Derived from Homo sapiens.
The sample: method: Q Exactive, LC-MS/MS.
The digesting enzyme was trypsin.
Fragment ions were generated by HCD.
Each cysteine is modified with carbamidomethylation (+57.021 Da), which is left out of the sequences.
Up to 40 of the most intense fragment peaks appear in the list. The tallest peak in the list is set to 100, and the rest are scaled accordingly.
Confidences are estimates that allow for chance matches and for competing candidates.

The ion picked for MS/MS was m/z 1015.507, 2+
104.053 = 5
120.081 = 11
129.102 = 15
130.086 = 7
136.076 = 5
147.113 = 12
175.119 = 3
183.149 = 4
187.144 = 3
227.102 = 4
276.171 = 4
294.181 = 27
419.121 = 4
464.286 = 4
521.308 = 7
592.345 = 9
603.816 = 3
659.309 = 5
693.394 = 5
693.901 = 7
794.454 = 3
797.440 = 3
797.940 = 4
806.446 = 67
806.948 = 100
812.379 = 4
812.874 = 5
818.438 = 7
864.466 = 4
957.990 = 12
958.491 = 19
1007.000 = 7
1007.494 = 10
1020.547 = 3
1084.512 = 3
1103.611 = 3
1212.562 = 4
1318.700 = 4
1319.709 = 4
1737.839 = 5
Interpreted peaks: 104.053 -> Imm-M | 120.081 -> Imm-F | 129.102 -> y1-H2O+ | 130.086 -> y1-NH3+ | 147.113 -> y1+ | 227.102 -> internal PE | 276.171 -> y2-H2O+ | 294.181 -> y2+ | 419.121 -> b4+ | 464.286 -> y4+ | 521.308 -> y5+ | 592.345 -> y6+ | 693.394 -> y13++ | 693.901 -> y13++ M+1 | 797.440 -> y15-H2O++ | 797.940 -> y15-NH3++ | 806.446 -> y15++ | 806.948 -> y15++ M+1 | 812.379 -> b16++ | 812.874 -> b16++ M+1 | 818.438 -> y8+ | 957.990 -> y18++ | 958.491 -> y18++ M+1 | 1007.000 -> p-NH3++ | 1007.494 -> p-NH3++ M+1 | 1084.512 -> b10+ | 1212.562 -> b11+
Peptide candidates: {"DGMDPEGLLRQPEAGGIFK": 0.99}
Mods: none | Backbone bonds with an ion: 11 of 18 | Organism: Homo sapiens | Order taken from the database: G2-D4, P5-E6, G7-R10, P12-E13